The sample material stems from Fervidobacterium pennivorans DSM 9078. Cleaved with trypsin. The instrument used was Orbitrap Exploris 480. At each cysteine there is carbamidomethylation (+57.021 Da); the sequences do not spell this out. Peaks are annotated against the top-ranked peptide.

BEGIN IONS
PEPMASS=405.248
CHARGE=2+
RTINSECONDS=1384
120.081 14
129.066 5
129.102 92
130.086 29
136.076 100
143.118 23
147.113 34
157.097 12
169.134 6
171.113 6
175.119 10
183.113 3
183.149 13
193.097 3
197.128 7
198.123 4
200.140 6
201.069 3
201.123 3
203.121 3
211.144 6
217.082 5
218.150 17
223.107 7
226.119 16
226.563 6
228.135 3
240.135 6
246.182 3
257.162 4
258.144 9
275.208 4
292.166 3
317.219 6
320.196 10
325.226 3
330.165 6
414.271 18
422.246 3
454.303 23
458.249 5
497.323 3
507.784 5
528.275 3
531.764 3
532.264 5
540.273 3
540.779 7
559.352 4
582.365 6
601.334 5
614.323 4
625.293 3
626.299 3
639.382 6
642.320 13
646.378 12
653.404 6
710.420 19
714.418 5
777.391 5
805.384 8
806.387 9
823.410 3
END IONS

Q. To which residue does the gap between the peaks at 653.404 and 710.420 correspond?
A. The residue matching the gap of 57.016 is glycine (G), residue mass 57.021.

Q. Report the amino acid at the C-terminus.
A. Lysine, i.e. K.

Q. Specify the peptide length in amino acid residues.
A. Its length is 9 residues.

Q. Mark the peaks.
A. y1 +K = 147.11, y4 +PPI = 454.30, y6 +GA = 582.37, y7 +A = 653.40, y8 +G = 710.42, b2 +VG = 157.10, b3 +A = 228.14, y1-NH3 = 130.09, a2 = 129.10, a3 = 200.14, internal-GAP = 226.12

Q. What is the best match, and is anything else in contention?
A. VGAGAPPIK
P(correct): 98%
Alternative assignments: none found

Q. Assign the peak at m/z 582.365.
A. Peak m/z 582.365 -> y6: the last 6 residues (GAPPIK), charge 1+.

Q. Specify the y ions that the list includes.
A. y1, y4, y6, y7 and y8.

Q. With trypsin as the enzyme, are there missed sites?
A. The peptide contains none.